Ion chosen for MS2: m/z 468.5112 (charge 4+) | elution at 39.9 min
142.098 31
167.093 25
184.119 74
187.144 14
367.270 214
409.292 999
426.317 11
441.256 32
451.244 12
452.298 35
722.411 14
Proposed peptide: GGAVAGNVAHILDLNHGKK
Probability: 60%
Fragment ions: nothing assigned

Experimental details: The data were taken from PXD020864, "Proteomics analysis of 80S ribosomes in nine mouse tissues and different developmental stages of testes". Material from Mus musculus was analysed. Experimental condition: material: liver; time: adult; extract: 80S ribosome (monosome) proteins. Protease used: trypsin. Fragment spectra were generated by HCD and measured on Orbitrap Fusion Lumos.